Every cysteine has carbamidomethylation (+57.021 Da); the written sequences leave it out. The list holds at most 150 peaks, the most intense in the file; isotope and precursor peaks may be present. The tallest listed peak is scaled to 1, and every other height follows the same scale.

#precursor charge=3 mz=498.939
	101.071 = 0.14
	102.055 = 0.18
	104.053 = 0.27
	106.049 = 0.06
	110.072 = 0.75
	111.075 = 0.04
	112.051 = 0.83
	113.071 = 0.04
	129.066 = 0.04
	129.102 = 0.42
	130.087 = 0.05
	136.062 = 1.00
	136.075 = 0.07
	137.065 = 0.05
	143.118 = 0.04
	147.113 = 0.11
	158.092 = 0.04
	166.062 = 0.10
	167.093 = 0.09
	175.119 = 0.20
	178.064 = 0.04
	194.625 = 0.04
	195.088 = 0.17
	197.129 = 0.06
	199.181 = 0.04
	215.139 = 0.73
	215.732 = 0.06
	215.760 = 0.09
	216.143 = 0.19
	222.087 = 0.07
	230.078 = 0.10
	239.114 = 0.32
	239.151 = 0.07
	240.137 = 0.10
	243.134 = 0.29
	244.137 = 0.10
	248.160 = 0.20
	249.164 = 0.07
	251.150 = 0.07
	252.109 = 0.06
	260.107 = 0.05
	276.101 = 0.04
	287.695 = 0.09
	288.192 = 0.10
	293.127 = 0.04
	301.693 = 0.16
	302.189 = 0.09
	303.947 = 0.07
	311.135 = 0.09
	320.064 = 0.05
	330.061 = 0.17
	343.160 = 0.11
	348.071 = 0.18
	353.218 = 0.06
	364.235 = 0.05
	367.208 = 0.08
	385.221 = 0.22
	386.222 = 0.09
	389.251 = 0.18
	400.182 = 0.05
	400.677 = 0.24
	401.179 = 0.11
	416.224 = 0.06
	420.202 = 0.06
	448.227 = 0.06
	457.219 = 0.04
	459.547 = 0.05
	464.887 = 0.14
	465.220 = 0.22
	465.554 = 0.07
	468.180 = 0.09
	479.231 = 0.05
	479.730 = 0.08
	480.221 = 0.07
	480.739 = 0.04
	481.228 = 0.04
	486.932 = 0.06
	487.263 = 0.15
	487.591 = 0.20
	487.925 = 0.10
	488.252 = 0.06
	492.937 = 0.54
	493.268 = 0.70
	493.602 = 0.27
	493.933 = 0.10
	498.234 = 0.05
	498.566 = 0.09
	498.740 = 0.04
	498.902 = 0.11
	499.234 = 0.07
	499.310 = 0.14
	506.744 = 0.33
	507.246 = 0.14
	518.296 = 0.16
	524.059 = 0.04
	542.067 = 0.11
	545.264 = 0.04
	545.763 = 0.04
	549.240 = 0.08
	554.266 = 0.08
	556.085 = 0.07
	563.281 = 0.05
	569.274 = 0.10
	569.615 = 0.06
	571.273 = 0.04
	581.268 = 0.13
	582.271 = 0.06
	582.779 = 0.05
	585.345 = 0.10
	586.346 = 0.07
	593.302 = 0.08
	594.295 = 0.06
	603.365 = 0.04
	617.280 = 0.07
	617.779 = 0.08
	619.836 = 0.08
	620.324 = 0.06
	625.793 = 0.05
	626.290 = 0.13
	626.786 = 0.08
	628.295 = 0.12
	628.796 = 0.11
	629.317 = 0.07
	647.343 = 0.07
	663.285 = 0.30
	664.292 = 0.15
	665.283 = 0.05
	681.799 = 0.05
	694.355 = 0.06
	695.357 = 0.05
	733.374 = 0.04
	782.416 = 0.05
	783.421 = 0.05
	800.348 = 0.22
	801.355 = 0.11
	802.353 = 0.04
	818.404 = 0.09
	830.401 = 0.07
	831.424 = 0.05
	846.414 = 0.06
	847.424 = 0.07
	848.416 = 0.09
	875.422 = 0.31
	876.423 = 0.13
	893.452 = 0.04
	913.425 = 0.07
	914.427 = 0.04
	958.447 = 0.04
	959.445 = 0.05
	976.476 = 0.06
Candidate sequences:
- QKLIHGGNEETLR [0.99]
PTMs: none
Intensity explained: 29%
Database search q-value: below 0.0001
Precursor neutral mass: 1493.795 Da
Order not fixed by the main ion series: Q1-K2, G7-N8, T11-L12
Fragment annotation: 175.119 is y1 | 389.251 is y3 | 518.296 is y4 | 647.343 is y5 | 818.404 is y7 | 875.422 is y8 | 506.744 is y9^2 | 563.281 is y10^2 | 619.836 is y11^2 | 158.092 is y1-NH3 | 629.317 is y5-H2O | 239.151 is b2-H2O | 240.137 is b2-NH3 | 353.218 is b3-NH3 | 603.365 is b5-NH3 | 301.693 is b5-H2O^2 | 302.189 is b5-NH3^2 | 416.224 is b8-NH3^2 | 545.264 is b10-NH3^2 | 101.071 is a1 | 492.937 is p-H2O^3 | 493.268 is p-NH3^3 | 252.109 is int HGG | 364.235 is int LIH | 102.055 is immonium E | 110.072 is immonium H | 111.075 is immonium H 13C | 493.602 is p-NH3^3 13C | 493.933 is p-NH3^3 13C2 | 507.246 is y9^2 13C | 545.763 is b10-NH3^2 13C | 876.423 is y8 13C

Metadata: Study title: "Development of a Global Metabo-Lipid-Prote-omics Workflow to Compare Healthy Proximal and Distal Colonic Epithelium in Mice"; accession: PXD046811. organism=Mus musculus. Conditions of this sample: genotype: wild type; health: healthy. Peptides were produced with trypsin as the protease. Mass spectrometer Q Exactive HF-X, fragmentation HCD.